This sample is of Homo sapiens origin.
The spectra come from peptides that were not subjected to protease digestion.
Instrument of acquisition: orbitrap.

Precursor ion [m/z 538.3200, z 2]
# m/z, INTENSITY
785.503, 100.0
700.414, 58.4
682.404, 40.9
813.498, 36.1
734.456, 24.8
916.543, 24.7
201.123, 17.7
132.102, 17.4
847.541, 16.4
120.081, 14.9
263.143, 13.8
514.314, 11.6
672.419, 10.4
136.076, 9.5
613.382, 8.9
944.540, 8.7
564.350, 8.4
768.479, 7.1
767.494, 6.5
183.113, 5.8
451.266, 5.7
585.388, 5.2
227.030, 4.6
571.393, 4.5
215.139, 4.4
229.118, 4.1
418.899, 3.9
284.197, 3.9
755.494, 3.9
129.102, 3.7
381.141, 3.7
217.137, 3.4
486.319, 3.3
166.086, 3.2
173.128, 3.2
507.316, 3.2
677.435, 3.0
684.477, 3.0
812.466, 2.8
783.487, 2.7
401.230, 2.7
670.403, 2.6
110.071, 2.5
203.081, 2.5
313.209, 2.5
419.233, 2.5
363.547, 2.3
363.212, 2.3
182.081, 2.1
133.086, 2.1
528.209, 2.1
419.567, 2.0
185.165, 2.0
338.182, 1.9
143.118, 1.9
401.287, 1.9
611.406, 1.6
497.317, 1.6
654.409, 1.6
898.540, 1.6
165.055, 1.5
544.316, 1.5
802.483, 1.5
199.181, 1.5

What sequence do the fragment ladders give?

Charge 2+ and m/z 538.3200 put the neutral mass of the precursor at 1074.625 Da.

The b-ion series, read from the N-terminus, with a start of 1.007 (one proton):
b(n) 401.230: +400.223 = a gap, left open
b(n) 514.314: +113.084 = L/I
b(n) 613.382: +99.068 = V
b(n) 700.414: +87.032 = S
b(n) 813.498: +113.084 = L/I
b(n) 944.540: +131.042 = M
End of the b ladder to MH+ - H2O: 113.08 = L/I

Combined: {400.223}LVSLML. These steps give only the mass of each gap. Read L as L or I.

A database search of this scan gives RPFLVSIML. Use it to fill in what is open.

RPF weighs 400.222, for the gap of 400.223.
The peptide's calculated mass is 1074.626 Da.

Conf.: 99%
Fragment assignments: a7 = 785.50 | b6 = 700.41 | b6-H2O = 682.40 | b7 = 813.50 | a8 = 916.54 | y1 = 132.10 | Imm-F = 120.08 | y2 = 263.14 | b4 = 514.31 | a6 = 672.42 | b5 = 613.38 | b8 = 944.54 | a5 = 585.39 | a4 = 486.32 | b3 = 401.23 | y5-H2O = 544.32